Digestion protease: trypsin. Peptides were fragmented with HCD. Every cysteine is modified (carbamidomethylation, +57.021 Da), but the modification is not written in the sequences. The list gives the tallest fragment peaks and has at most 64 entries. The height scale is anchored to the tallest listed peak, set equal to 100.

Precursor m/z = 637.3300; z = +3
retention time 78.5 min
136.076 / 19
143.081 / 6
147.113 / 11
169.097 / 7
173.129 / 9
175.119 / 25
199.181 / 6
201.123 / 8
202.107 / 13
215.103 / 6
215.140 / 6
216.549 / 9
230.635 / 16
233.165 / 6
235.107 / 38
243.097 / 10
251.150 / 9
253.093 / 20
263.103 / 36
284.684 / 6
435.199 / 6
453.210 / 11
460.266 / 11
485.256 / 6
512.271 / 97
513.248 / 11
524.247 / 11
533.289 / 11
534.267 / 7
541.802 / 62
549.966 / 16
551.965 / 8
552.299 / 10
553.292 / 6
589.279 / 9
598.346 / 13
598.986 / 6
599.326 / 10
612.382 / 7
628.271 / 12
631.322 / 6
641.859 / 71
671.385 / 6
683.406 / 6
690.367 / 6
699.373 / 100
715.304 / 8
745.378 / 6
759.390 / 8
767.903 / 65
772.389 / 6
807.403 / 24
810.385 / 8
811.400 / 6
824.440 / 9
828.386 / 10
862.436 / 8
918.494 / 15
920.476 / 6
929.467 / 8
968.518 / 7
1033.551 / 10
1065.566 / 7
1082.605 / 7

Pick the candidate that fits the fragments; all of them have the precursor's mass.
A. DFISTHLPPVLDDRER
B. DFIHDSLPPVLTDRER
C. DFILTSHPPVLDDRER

Answer: B

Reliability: confident, 99%
Fragment assignments:
173.13: int SL-CO
175.12: y1
201.12: int SL
215.14: int LT
230.64: y3++
235.11: a2
251.15: int IH
253.09: int HD
263.10: b2
453.21: int IHDS
460.27: y3
512.27: y13+++
513.25: b4
533.29: y9-NH3++
541.80: y9++
549.97: y14+++
598.35: y10++
598.99: y15+++
599.33: y15+++ M+1
628.27: b5
631.32: precursor-H2O+++
641.86: y11++
690.37: y12-H2O++
699.37: y12++
715.30: b6
759.39: y13-NH3++
767.90: y13++
772.39: y6-NH3
810.39: b7-H2O
824.44: y14++
828.39: b7
968.52: y8-NH3
1065.57: y9-NH3
1082.61: y9